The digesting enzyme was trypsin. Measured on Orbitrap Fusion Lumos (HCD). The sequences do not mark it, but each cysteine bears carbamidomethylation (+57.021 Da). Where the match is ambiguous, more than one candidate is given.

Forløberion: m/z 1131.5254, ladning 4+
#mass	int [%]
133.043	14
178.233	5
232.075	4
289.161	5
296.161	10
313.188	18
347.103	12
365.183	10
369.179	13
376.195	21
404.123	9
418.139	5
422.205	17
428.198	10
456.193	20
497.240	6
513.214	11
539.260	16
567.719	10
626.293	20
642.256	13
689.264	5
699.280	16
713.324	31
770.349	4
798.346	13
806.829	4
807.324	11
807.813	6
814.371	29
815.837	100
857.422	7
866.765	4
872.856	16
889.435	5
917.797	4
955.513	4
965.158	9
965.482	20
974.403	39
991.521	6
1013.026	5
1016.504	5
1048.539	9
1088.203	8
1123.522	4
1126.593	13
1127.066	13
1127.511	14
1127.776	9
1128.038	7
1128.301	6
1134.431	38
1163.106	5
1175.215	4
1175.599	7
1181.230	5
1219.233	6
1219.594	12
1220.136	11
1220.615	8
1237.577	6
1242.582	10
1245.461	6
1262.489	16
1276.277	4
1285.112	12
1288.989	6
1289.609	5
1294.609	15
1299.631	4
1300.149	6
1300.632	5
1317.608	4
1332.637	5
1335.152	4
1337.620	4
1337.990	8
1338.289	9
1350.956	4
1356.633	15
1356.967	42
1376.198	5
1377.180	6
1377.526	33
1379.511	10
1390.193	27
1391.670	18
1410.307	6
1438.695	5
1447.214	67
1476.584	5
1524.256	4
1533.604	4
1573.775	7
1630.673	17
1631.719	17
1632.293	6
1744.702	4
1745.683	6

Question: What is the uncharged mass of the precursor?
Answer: Neutral mass: 4522.072 Da; formula: (m/z − 1.00728) × 4.

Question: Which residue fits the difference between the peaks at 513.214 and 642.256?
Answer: Gap 129.042: glutamate (E), residue mass 129.043.

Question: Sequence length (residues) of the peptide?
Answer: 40 residues in total.

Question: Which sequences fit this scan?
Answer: (pyro)-QLACGEGVADLIIGHLCIRHEENPINPGVDQCCTSSYSNR
ID confidence: very high, 99%
Close rivals: -

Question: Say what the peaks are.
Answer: 133.043 imm. C(cam); 232.075 int. AC; 289.161 y2; 296.161 b3; 347.103 int. CGE; 369.179 int. PGVD; 376.195 y3; 404.123 int. DQC; 418.139 int. ACGE; 428.198 a4; 456.193 b4; 497.240 int. PGVDQ; 513.214 b5; 539.260 y4; 567.719 y9++; 626.293 y5; 642.256 b6; 689.264 y11++; 699.280 b7; 713.324 y6; 770.349 a8; 798.346 b8; 806.829 y14-H2O++; 807.324 y14-NH3++; 814.371 y7; 815.837 y14++; 872.856 y15++; 889.435 b24+++; 974.403 y8; 1016.504 b28+++; 1134.431 y9; 1219.594 b22-NH3++; 1242.582 y32+++; 1245.461 y10-NH3; 1262.489 y10; 1285.112 b23++; 1294.609 y34+++; 1337.620 y35+++; 1356.633 y36+++; 1356.967 y36+++ isotope; 1377.526 y11; 1390.193 b25++; 1438.695 b26-NH3++; 1447.214 b26++; 1476.584 y12; 1524.256 b28++; 1533.604 y13; 1573.775 b29++; 1630.673 y14; 1744.702 y15

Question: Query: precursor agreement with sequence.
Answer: From the calculated m/z, 1131.5203, an error of +4.5 ppm follows.

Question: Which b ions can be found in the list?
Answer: b3, b4, b5, b6, b7, b8, b23, b24, b25, b26, b28 and b29.

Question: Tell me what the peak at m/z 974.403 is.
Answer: The peak at m/z 974.403 is the ion y8, which here means the last 8 residues (CTSSYSNR), charge 1+.